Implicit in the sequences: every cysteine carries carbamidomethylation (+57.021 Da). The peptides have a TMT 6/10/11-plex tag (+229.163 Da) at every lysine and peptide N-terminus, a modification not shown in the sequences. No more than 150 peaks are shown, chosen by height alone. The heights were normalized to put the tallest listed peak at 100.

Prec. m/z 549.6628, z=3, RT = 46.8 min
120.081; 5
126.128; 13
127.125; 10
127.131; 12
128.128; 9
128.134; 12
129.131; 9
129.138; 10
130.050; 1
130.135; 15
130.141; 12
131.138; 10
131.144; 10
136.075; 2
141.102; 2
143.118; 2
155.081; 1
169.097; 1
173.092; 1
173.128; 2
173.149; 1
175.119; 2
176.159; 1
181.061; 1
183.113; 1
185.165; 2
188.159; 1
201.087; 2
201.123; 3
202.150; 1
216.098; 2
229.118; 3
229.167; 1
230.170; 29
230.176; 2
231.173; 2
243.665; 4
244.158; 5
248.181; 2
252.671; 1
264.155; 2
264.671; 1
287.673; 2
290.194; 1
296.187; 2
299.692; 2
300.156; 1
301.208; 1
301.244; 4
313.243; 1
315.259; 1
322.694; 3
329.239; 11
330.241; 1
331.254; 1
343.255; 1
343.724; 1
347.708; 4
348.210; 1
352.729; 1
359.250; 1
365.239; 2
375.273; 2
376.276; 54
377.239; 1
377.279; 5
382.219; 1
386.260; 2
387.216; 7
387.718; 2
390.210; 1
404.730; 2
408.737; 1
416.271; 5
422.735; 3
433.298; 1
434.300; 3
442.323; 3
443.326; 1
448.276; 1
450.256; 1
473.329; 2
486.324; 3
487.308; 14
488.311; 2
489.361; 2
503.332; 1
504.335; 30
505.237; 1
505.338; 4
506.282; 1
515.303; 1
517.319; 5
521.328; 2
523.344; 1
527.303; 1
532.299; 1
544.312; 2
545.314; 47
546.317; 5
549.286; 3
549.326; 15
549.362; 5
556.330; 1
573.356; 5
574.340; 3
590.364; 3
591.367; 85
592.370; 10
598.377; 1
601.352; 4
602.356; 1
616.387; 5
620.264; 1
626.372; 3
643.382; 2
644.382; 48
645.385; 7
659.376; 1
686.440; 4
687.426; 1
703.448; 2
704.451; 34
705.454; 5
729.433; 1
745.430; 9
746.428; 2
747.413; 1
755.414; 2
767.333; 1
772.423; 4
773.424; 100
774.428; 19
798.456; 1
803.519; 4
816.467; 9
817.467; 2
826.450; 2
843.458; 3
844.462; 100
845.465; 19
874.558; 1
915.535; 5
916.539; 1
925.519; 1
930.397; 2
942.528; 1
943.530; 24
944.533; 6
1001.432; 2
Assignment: VSEVEAVLSQK - 99%
Mods: only the fixed ones
Chemical formula: C67[13C]8H129N15[15N]2O23
Protein match: Citron rho-interacting kinase (Cit, E9PSL7)
Residues: 478-488
Order not shown by the fragments: none
Peak labels:
376.276  y1 +K
504.335  y2 +Q
252.671  y2^2+
591.367  y3 +S
296.187  y3^2+
704.451  y4 +L
352.729  y4^2+
803.519  y5 +V
874.558  y6 +A
329.239  b1 +V
416.271  b2 +S
545.314  b3 +E
644.382  b4 +V
773.424  b5 +E
844.462  b6 +A
943.530  b7 +V
359.250  y1-17
486.324  y2-18
487.308  y2-17
244.158  y2-17^2+
573.356  y3-18
574.340  y3-17
287.673  y3-17^2+
686.440  y4-18
687.426  y4-17
343.724  y4-18^2+
527.303  b3-18
626.372  b4-18
755.414  b5-18
826.450  b6-18
925.519  b7-18
301.244  a1
517.319  a3
616.387  a4
745.430  a5
816.467  a6
915.535  a7
173.092  int. EA-28
173.128  int. LS-28
183.113  int. LS-18
201.087  int. EA
201.123  int. LS
216.098  int. SQ
229.118  int. EV
300.156  int. VEA
230.170  whole tag
126.128  reporter
127.125  reporter
127.131  reporter
128.128  reporter
128.134  reporter
129.131  reporter
129.138  reporter
130.135  reporter
130.141  reporter
131.138  reporter
131.144  reporter
231.173  whole tag iso1
330.241  b1 iso1
377.279  y1 iso1
488.311  y2-17 iso1
505.338  y2 iso1
546.317  b3 iso1
592.370  y3 iso1
645.385  b4 iso1
705.454  y4 iso1
746.428  a5 iso1
774.428  b5 iso1
817.467  a6 iso1
845.465  b6 iso1
916.539  a7 iso1
944.533  b7 iso1

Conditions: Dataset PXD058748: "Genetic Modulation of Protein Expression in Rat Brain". Source species: Rattus norvegicus. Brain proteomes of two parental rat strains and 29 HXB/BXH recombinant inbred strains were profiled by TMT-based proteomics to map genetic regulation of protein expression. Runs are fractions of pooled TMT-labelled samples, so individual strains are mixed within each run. Experimental condition: material: whole brain. The digest was prepared with trypsin. Data were collected with HCD fragmentation on Orbitrap Fusion.